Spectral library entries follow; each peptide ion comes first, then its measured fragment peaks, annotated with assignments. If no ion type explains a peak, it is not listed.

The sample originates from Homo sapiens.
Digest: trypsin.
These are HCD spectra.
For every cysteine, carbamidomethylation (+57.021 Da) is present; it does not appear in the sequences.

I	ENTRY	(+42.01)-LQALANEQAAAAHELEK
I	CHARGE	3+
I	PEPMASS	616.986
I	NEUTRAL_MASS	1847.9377
• 101.071 : 256 <Q immonium>
• 102.055 : 161 <E immonium>
• 110.071 : 98 <H immonium>
• 128.107 : 1000 <a1>
• 129.102 : 131 <y1-H2O>
• 130.086 : 117 <y1-NH3>
• 147.113 : 188 <y1>
• 157.134 : 248 <int. AL-CO>
• 185.128 : 242 <int. AL>
• 256.165 : 313 <a2>
• 266.149 : 202 <b2-H2O>
• 284.161 : 527 <b2>
• 315.131 : 111 <int. ANE>
• 355.198 : 480 <b3>
• 434.732 : 123 <y8++>
• 443.192 : 100 <int. ANEQ>
• 468.282 : 190 <b4>
• 518.291 : 94 <y4>
• 534.284 : 124 <y10++>
• 539.322 : 123 <b5>
• 655.343 : 216 <y5>
• 655.824 : 243 <y12++>
• 691.338 : 235 <y13++>
• 726.377 : 220 <y6>
• 747.886 : 114 <y14++>
• 782.414 : 103 <b7>
• 783.399 : 320 <y15++>
• 783.903 : 370 <y15++ isotope>
• 797.417 : 369 <y7>
• 838.923 : 125 <y16-NH3++>
• 868.452 : 477 <y8>
• 939.492 : 624 <y9>
• 1050.526 : 120 <y10-NH3>
• 1067.551 : 266 <y10>
• 1196.601 : 125 <y11>
• 1310.659 : 115 <y12>
• 1381.695 : 127 <y13>
How sure: 99%

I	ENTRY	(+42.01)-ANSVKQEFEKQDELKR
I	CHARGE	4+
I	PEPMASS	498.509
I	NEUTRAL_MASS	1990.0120
• 101.071 : 227 <Q immonium>
• 102.055 : 427 <E immonium>
• 120.081 : 479 <F immonium>
• 175.119 : 468 <y1>
• 228.100 : 226 <b2>
• 297.119 : 218 <b3-H2O>
• 303.214 : 189 <y2>
• 315.132 : 275 <b3>
• 386.209 : 172 <y6-NH3++>
• 416.300 : 385 <y3>
• 458.768 : 372 <y7++>
• 494.260 : 300 <precursor-NH3++++>
• 494.508 : 415 <precursor-NH3++++ isotope>
• 523.288 : 264 <y8++>
• 526.614 : 553 <y12+++>
• 588.646 : 1000 <y14+++>
• 596.825 : 352 <y9++>
• 597.328 : 396 <y9++ isotope>
• 626.663 : 561 <y15+++>
• 652.340 : 212 <b6-H2O>
• 660.374 : 377 <y5>
• 661.356 : 343 <y10++>
• 716.861 : 352 <y11-NH3++>
• 725.378 : 397 <y11++>
• 780.918 : 263 <y12-NH3++>
• 788.438 : 476 <y6>
• 789.427 : 548 <y12++>
How sure: 99%